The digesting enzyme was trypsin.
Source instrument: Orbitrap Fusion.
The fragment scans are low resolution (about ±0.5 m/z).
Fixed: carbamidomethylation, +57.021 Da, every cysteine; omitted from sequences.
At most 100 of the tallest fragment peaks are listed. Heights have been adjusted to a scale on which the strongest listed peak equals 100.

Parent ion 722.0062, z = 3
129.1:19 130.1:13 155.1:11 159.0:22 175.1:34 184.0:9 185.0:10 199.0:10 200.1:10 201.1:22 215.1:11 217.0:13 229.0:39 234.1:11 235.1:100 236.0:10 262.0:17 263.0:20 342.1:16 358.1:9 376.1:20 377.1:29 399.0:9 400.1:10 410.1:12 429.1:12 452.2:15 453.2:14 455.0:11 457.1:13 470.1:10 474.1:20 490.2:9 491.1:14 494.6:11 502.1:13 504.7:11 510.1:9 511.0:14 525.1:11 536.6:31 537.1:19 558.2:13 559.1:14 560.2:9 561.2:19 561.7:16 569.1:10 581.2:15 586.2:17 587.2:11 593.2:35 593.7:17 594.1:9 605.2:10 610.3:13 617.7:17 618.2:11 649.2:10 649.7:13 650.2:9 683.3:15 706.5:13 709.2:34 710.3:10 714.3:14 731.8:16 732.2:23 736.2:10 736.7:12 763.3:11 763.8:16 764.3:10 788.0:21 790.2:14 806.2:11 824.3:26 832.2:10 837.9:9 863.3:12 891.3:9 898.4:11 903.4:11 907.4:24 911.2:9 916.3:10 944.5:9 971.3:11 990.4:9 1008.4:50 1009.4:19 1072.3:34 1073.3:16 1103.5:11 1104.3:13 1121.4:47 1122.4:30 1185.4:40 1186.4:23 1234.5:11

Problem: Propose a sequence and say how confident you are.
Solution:
1) DFNNFDLILTM[Oxidation]DKENYR [0.99]

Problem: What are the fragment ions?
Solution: y1 = 175.1; a2 = 235.1; b2 = 263.0; b3 = 377.1; y3 = 452.2; b4-NH3 = 474.1; b8^2 = 490.2; b4 = 491.1; y8^2 = 536.6; y4 = 581.2; y9^2 = 593.2; y10^2 = 649.7; y11^2 = 706.5; y5 = 709.2; y5 iso1 = 710.3; y12^2 = 763.8; y6 = 824.3; y7 = 971.3; y8 = 1072.3; y8 iso1 = 1073.3; y9 = 1185.4; y9 iso1 = 1186.4

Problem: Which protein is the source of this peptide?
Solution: protein-tyrosine-phosphatase (Tery_4026, Q10XI0), residues 78 to 94.

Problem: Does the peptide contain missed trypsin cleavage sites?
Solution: 1 in total, after K13.

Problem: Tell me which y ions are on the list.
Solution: y1, y3, y4, y5, y6, y7, y8, y9, y10, y11 and y12.

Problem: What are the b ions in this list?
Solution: b2, b3, b4 and b8.